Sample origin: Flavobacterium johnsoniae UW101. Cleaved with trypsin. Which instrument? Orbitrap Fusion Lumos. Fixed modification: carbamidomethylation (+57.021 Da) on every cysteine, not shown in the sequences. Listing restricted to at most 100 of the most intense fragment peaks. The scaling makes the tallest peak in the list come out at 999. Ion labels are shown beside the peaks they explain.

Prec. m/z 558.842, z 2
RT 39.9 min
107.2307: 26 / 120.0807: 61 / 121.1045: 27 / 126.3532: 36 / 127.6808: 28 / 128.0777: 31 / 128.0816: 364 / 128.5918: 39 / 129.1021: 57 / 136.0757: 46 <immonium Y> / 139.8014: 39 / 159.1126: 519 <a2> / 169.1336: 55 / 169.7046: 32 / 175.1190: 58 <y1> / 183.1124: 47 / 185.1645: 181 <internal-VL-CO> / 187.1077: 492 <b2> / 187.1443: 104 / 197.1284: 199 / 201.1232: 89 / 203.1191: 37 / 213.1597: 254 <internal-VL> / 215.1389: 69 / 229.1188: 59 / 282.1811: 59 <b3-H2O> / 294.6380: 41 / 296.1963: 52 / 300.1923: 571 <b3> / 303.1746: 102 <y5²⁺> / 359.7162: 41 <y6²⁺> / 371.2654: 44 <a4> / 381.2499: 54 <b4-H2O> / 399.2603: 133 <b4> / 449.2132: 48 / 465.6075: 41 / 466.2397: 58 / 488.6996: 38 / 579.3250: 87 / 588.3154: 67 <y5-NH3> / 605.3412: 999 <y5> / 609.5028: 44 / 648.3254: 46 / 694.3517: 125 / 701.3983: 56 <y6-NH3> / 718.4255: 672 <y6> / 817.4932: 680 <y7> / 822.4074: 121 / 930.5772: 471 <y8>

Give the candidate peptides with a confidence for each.
SVLVLPLGYR, probability 99%

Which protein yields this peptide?
Nitroreductase (Fjoh_4487, A5FBD8), residues 176 to 185.

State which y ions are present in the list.
y1, y5, y6, y7 and y8.

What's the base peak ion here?
m/z 605.3412 is y5: the last 5 residues (PLGYR), charge 1+.